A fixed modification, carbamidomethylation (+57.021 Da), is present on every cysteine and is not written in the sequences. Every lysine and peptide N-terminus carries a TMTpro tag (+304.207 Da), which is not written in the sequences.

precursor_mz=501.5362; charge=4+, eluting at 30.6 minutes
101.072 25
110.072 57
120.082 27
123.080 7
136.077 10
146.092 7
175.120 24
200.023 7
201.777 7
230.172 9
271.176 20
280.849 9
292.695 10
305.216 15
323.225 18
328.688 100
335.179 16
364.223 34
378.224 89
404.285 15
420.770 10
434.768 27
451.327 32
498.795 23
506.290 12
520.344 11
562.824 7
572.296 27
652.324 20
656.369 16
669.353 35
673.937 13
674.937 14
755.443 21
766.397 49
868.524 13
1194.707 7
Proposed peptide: VHDVIQQLPPPHYR
Match confidence: 0.99
Modifications: only the fixed ones
Chemical formula: C86[13C]7H144N24[15N]2O23
Theoretical neutral mass: 2002.1073 Da
Cleavages seen: 11 of 13
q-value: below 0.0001
Source protein: Rho GTPase-activating protein 33 (Arhgap33, Q80YF9)
Location: 449-462
Precursor neutral mass: 2002.116 Da
Fragment annotation:
| m/z | ion |
|---|---|
| 175.12 | y1 |
| 572.30 | y4 |
| 669.35 | y5 |
| 335.18 | y5++ |
| 766.40 | y6 |
| 404.29 | b1 |
| 271.18 | b2++ |
| 656.37 | b3 |
| 328.69 | b3++ |
| 755.44 | b4 |
| 378.22 | b4++ |
| 868.52 | b5 |
| 434.77 | b5++ |
| 498.80 | b6++ |
| 562.82 | b7++ |
| 652.32 | y5-NH3 |
| 101.07 | Imm-Q |
| 110.07 | Imm-H |
| 136.08 | Imm-Y |
| 305.22 | cleaved tag |

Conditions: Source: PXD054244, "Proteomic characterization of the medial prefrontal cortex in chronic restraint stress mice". Taxonomy: Mus musculus. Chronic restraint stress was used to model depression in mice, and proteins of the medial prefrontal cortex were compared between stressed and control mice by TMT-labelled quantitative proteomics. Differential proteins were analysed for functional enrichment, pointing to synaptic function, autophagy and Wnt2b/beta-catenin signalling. Sample details: material: medial prefrontal cortex. The enzyme used for digestion was trypsin. What were the spectra measured on? Orbitrap Fusion Lumos.